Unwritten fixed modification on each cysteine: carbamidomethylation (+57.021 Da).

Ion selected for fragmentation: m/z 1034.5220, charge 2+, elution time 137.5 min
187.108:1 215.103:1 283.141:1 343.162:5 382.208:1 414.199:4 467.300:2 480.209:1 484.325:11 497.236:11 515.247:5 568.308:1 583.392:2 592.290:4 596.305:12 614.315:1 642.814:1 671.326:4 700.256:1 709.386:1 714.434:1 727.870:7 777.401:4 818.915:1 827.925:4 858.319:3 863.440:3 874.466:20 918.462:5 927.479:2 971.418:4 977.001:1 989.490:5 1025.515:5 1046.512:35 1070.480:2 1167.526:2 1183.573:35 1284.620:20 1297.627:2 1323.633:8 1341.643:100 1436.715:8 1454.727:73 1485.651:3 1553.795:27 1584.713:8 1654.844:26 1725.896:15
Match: DVQATVIGTHGDCMVPLVR
Confidence: 99%
Mods: only the fixed ones; Calculated mass: 2067.0241 Da; Bond coverage: 15 of 18; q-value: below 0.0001; Protein: L-lactate dehydrogenase (BN1205_023290, A0A0F7UY31); Observed mass: 2067.029 Da; Residues the ladder does not order: P16-R19
Fragment ions: 484.325 -> y4, 583.392 -> y5, 714.434 -> y6, 874.466 -> y7, 989.490 -> y8, 1046.512 -> y9, 1183.573 -> y10, 592.290 -> y10++, 1284.620 -> y11, 642.814 -> y11++, 1341.643 -> y12, 671.326 -> y12++, 1454.727 -> y13, 727.870 -> y13++, 1553.795 -> y14, 777.401 -> y14++, 1654.844 -> y15, 827.925 -> y15++, 1725.896 -> y16, 863.440 -> y16++, 927.479 -> y17++, 977.001 -> y18++, 215.103 -> b2, 343.162 -> b3, 414.199 -> b4, 515.247 -> b5, 614.315 -> b6, 1485.651 -> b14, 1584.713 -> b15, 467.300 -> y4-NH3, 1323.633 -> y12-H2O, 1436.715 -> y13-H2O, 818.915 -> y15-H2O++, 918.462 -> y17-H2O++, 497.236 -> b5-H2O, 596.305 -> b6-H2O, 709.386 -> b7-H2O, 187.108 -> a2, 1025.515 -> precursor-H2O++

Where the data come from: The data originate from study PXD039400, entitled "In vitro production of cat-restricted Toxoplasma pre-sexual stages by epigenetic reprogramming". Species in the dataset: Homo sapiens and Toxoplasma gondii RH. Recorded for this sample: strain: RH AP2XII-1 mAID / AP2XI-2 mAID; material: infected human foreskin fibroblast cells; genotype: AP2XII-1 and AP2XI-2 conditional double knockdown (auxin-inducible degron); treatment: indole-3-acetic acid (AP2 depletion); time: 48 h; medium: DMEM with 10% fetal bovine serum. Digested with trypsin. Instrument | Q Exactive HF.